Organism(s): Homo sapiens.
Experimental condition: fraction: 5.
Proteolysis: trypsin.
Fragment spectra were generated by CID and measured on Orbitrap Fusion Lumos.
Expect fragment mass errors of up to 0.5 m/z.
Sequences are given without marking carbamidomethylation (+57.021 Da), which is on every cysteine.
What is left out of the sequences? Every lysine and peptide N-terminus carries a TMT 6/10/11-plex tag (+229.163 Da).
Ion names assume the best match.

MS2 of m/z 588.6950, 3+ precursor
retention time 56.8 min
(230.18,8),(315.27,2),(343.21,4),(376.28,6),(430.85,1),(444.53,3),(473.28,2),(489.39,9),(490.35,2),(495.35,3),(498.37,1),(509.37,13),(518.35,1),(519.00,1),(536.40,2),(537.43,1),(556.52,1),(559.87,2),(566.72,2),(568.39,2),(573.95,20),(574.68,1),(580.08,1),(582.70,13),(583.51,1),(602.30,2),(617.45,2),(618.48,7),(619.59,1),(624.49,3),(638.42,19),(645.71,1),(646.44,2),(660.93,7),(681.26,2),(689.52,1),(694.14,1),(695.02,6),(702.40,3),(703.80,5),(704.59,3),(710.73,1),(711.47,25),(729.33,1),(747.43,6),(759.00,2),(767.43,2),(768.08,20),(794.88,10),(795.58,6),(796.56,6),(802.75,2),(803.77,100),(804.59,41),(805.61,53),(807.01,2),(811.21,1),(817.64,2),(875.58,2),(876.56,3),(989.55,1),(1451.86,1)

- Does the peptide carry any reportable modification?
  No modification to report.

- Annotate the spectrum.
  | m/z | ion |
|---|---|
| 343.21 | b1 |
| 376.28 | y1 |
| 489.39 | y2 |
| 490.35 | y2 13C |
| 509.37 | b5²⁺ |
| 573.95 | b6²⁺ |
| 582.70 | p-H2O³⁺ |
| 618.48 | y3 |
| 619.59 | y3 13C |
| 638.42 | b7²⁺ |
| 660.93 | y7²⁺ |
| 695.02 | b8²⁺ |
| 702.40 | y8-H2O²⁺ |
| 711.47 | y8²⁺ |
| 747.43 | y4 |
| 876.56 | y5 |

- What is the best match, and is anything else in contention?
  * LTSKEEELK (near certain)

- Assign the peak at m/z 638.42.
  At m/z 638.42 the ion is b7²⁺, which denotes the first 7 residues (LTSKEEE), charge 2+.

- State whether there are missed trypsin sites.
  1: after K4.

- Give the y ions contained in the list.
  y1, y2, y3, y4, y5, y7 and y8.